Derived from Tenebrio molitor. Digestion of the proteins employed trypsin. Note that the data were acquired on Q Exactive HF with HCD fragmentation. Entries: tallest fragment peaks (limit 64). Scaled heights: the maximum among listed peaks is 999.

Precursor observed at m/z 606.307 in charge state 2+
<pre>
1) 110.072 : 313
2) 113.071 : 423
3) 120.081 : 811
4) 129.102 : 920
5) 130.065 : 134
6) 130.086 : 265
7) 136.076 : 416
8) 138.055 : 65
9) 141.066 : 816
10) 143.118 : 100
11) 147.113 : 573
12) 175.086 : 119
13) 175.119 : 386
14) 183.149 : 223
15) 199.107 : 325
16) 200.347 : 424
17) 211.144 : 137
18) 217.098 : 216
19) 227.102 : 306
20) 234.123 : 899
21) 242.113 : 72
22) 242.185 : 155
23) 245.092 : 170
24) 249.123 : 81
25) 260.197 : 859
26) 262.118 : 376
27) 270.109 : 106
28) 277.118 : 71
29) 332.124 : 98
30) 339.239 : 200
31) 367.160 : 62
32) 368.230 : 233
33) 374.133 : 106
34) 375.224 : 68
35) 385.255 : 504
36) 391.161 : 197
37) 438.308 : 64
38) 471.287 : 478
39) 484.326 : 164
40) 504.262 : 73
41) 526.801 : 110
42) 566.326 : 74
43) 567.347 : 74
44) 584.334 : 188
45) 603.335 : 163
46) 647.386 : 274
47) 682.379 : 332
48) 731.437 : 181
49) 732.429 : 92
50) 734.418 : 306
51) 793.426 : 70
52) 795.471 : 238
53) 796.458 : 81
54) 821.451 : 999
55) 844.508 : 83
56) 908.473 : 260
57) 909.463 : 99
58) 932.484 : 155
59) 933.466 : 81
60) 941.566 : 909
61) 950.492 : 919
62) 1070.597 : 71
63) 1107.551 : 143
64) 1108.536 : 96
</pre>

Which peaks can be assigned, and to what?
120.081 = Imm-F | 136.076 = Imm-Y | 175.119 = y1 | 234.123 = a2 | 245.092 = b2-17 | 262.118 = b2 | 368.230 = y3-17 | 374.133 = b3-17 | 385.255 = y3 | 391.161 = b3 | 484.326 = y4 | 647.386 = y5 | 734.418 = y6 | 821.451 = y7 | 932.484 = y8-18 | 933.466 = y8-17 | 950.492 = y8

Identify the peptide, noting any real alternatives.
NFESSYVPLR
Conf.: 99%

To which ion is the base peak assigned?
What appears at m/z 821.451 is y7, namely the last 7 residues (SSYVPLR), charge 1+.

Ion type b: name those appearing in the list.
b2 and b3.

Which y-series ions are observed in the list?
y1, y3, y4, y5, y6, y7 and y8.

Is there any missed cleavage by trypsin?
No site was missed.